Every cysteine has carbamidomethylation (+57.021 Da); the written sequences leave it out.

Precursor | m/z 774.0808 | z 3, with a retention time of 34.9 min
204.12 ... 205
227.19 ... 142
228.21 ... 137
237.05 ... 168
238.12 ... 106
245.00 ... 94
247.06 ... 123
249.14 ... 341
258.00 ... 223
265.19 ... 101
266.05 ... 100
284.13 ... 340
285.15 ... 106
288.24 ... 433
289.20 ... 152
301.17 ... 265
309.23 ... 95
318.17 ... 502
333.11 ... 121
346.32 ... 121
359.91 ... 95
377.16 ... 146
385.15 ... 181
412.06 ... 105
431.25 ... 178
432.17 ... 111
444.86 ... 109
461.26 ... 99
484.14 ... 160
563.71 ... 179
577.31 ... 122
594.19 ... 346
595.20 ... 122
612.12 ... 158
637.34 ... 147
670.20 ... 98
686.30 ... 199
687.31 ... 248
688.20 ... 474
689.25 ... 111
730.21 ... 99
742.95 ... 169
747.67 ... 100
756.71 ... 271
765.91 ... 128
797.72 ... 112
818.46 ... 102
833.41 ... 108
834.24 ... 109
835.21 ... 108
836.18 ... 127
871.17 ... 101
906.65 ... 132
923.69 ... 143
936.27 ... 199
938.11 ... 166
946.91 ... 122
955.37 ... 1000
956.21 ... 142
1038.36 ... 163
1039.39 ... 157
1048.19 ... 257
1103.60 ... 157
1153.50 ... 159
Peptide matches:
1) LIGKPGETVQMKDDTLYINGK (99%)
PTMs: none
Formula: C102H170N26O33S
Calculated mass: 2319.2144 Da
Error: +2.6 ppm
Share of listed intensity explained: 27%
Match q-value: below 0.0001
From protein: Signal peptidase I T (sipT, P71013)
Taxon: Bacillus subtilis
Stretches of unproven order: G6-L16, G20-K21
Peak assignments: [(204.12, "y2"), (227.19, "b2"), (284.13, "b3"), (318.17, "y3"), (431.25, "y4"), (577.31, "y5-17"), (594.19, "y5"), (595.20, "y5 iso1"), (906.65, "y16^2"), (955.37, "y17^2")]

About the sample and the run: Sample: Bacillus subtilis subsp. subtilis NCIB 3610 = ATCC 6051 = DSM 10. Enzymatic digestion was performed using trypsin. Fragmentation type: HCD. Expect fragment mass errors of up to 0.5 m/z.